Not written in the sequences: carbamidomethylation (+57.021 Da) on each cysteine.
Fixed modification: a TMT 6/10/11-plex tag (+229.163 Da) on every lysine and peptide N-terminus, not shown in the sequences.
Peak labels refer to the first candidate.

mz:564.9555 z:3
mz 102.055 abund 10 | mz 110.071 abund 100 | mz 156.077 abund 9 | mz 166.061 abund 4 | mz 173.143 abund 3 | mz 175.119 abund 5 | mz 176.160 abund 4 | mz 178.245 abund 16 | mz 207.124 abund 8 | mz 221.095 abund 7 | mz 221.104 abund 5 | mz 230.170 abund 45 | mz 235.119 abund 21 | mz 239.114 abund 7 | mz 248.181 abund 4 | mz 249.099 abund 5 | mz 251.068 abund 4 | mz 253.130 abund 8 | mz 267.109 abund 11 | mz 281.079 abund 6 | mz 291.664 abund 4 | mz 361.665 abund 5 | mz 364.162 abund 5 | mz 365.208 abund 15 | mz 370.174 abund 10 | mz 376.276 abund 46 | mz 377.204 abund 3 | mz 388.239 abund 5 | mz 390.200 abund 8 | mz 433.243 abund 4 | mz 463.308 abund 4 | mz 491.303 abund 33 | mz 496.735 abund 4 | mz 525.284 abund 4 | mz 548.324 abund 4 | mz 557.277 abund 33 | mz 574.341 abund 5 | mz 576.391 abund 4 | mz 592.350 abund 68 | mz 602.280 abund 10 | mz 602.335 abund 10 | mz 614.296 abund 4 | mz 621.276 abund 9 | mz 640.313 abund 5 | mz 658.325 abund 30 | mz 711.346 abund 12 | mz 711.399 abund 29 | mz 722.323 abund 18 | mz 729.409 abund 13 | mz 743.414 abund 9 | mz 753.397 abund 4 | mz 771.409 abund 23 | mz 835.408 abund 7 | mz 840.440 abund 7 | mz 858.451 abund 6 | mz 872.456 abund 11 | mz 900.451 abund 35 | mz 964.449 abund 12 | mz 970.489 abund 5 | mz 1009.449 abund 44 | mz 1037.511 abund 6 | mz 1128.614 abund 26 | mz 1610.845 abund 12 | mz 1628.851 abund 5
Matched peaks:
- Imm-E, 102.055
- Imm-H, 110.071
- HT-H2O internal, 221.104
- whole tag, 230.170
- HT internal, 239.114
- EH-H2O internal, 249.099
- EH internal, 267.109
- y(4)^2, 365.208
- y(1), 376.276
- b(1), 377.204
- y(2), 491.303
- b(3)-CH4SO, 557.277
- y(3)-H2O, 574.341
- y(3), 592.350
- b(3), 621.276
- b(4)-CH4SO, 658.325
- y(4)-H2O, 711.399
- b(4), 722.323
- y(4), 729.409
- b(5)-CH4SO, 771.409
- b(5), 835.408
- y(5)-H2O, 840.440
- y(5), 858.451
- b(6)-CH4SO, 900.451
- b(6), 964.449
- b(7)-CH4SO, 1037.511
Possible sequences:
  M[Oxidation]EDTLEHTDK (confidence 0.99)
Formula: C65[13C]8H119N15[15N]2O26S
Explained intensity: 65%
Bond coverage: 8 of 9
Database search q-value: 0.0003
Species: Homo sapiens

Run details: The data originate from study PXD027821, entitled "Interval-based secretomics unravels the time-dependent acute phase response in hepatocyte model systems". Derived from Homo sapiens. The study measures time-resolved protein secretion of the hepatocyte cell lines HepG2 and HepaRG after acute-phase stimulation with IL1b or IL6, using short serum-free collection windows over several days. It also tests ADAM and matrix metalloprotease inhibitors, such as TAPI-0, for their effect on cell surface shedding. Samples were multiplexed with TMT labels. Secretomes dried, processed by SP3, digested with trypsin/LysC, TMT-labelled, pooled, high-pH reversed-phase fractionated into 8 fractions; nanoLC C18 50 cm, DDA on Q Exactive Plus or Orbitrap Fusion Lumos. The sample: material: secretome (cell culture supernatant). The sample was digested using trypsin.